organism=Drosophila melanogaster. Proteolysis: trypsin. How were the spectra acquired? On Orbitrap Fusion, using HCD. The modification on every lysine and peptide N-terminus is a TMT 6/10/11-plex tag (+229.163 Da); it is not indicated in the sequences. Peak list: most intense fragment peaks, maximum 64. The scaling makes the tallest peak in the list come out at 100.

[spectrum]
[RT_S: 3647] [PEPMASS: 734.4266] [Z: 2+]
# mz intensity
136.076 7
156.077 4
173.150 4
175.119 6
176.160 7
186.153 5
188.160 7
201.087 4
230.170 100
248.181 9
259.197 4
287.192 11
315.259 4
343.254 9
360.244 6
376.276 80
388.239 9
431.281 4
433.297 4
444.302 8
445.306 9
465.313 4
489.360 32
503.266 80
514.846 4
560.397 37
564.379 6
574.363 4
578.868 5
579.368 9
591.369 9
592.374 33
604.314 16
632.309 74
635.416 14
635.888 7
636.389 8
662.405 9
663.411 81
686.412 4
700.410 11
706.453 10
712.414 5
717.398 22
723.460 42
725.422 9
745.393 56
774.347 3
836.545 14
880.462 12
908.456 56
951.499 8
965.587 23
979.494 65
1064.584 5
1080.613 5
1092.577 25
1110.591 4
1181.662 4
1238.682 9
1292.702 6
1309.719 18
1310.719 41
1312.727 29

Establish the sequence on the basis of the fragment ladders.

For the precursor at m/z 734.4266 in charge state 2+, the neutral mass is 1466.839 Da.

The y series is read from the C-terminus and starts from water plus a proton (19.018):
y1 376.276: +357.258 = K(+229.16)
y2 489.360: +113.084 = L/I
y3 560.397: +71.037 = A
y4 723.460: +163.063 = Y
y5 836.545: +113.085 = L/I
y6 965.587: +129.042 = E
y7 1080.613: +115.026 = D
y8 1181.662: +101.049 = T
End of the y ladder to MH+: 286.18 = G with the terminal +229.16

Take a proton (1.007) as the start and read the b series from the N-terminus:
b1 287.192: +286.185 = G with the terminal +229.16
b2 388.239: +101.047 = T
b3 503.266: +115.027 = D
b4 632.309: +129.043 = E
b5 745.393: +113.084 = L/I
b6 908.456: +163.063 = Y
b7 979.494: +71.038 = A
b8 1092.577: +113.083 = L/I
Spacing between the final b ion and MH+ minus water: 357.26 = K(+229.16)

The peptide that matches is GTDEIYAIK, with a calculated mass of 1466.839 Da. Telling L from I takes more than these masses.

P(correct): 0.99
Peak assignments: immonium Y = 136.076, intact tag = 230.170, a1 = 259.197, b1 = 287.192, a2 = 360.244, y1 = 376.276, b2 = 388.239, y2 = 489.360, b3 = 503.266, y3 = 560.397, a4 = 604.314, b4 = 632.309, a5 = 717.398, y4 = 723.460, precursor-18^2 = 725.422, b5 = 745.393, y5 = 836.545, a6 = 880.462, b6 = 908.456, a7 = 951.499, y6 = 965.587, b7 = 979.494, a8 = 1064.584, y7 = 1080.613, b8 = 1092.577, y8 = 1181.662